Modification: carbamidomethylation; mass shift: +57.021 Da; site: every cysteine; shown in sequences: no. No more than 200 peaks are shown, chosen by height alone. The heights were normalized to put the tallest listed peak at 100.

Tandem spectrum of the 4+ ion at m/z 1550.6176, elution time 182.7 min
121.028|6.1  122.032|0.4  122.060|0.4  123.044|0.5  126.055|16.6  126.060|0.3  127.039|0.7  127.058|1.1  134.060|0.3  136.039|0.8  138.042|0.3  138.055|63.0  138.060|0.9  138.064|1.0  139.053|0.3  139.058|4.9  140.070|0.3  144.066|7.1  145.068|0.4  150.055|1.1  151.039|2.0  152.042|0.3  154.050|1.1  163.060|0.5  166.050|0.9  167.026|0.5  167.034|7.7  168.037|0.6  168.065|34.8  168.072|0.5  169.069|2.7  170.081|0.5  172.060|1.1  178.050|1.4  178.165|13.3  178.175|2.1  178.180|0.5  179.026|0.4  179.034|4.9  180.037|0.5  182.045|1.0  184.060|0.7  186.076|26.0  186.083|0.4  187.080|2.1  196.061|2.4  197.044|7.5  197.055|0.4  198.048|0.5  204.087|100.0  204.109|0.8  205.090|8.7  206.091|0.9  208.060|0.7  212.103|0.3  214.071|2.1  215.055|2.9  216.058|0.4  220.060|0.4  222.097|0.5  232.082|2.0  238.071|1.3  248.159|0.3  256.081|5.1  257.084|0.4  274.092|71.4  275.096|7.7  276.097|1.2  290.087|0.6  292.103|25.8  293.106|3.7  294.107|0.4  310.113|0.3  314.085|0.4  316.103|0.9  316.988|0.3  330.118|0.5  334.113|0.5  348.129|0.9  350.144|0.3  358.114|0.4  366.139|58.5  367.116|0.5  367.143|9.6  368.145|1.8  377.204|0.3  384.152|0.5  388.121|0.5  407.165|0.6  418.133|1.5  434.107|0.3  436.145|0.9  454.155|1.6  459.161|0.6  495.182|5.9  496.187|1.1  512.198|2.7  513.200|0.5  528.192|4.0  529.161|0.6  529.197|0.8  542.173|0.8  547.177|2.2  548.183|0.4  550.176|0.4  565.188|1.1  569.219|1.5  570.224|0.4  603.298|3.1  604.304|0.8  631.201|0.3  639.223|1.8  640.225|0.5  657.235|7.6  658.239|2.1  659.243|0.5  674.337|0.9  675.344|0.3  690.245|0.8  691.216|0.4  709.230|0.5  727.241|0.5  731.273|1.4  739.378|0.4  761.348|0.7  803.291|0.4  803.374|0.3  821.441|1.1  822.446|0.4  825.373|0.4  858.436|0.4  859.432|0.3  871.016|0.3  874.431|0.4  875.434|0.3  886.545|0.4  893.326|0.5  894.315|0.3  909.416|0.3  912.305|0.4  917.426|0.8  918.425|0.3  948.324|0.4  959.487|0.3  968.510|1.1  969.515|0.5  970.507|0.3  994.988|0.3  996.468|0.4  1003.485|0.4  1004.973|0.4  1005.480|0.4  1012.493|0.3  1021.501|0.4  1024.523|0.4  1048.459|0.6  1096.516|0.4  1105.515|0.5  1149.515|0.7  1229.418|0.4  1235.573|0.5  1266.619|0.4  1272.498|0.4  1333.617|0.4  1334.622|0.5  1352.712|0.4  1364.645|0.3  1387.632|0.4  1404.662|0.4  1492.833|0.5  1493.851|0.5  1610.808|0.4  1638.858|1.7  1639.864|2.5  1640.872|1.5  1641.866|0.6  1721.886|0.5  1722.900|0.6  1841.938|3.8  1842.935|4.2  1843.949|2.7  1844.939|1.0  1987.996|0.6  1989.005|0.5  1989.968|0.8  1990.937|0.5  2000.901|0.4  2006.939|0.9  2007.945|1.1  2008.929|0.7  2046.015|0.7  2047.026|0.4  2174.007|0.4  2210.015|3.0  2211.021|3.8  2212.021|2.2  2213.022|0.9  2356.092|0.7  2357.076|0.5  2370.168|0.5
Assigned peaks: no assignments
ID: no confident match
Neutral mass: 6198.441 Da

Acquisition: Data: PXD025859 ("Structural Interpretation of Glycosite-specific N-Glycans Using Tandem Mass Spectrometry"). The protease used was trypsin. Setup: Orbitrap Fusion Lumos, HCD.